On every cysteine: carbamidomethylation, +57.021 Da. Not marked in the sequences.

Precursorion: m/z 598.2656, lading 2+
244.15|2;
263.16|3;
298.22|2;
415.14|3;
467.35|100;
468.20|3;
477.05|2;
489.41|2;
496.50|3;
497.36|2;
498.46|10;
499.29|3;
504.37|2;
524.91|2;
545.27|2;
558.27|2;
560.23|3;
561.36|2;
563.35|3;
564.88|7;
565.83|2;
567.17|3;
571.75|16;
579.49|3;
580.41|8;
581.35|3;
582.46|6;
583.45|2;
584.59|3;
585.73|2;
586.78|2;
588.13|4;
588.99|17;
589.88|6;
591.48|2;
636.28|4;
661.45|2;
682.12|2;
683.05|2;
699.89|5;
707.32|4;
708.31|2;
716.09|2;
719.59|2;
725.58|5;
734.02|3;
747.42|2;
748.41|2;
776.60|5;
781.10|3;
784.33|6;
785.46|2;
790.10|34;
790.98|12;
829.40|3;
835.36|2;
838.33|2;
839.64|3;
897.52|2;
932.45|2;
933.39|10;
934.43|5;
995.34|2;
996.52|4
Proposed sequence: FDPEAYDNPK (confidence 99%)
PTMs: none | Calculated monoisotopic mass: 1194.5193 Da | Error: -2.2 ppm | Backbone bonds with an ion: 5 of 9 | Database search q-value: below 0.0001 | Observed mass: 1194.517 Da | Order not fixed by the main ion series: F1-D2, P3-E4, Y6-D7, P9-K10
Assignments: y2 +PK at 244.15, y5 +YDN at 636.28, y6 +A at 707.32, y8 +PE at 933.39, y8^2+ at 467.35, b2 +FD at 263.16, b5 +PEA at 560.23, b7 +YD at 838.33, prec-H2O^2+ at 588.99, y6 isotope at 708.31

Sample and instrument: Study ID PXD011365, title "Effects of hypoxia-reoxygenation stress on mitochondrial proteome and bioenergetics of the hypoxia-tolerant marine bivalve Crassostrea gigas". Species: Magallana gigas. Experimental condition: material: gill mitochondria; extract: phosphoprotein-enriched mitochondrial proteins. Peptides were produced with trypsin as the protease. Low-resolution MS/MS; allow 0.5 m/z on fragment masses.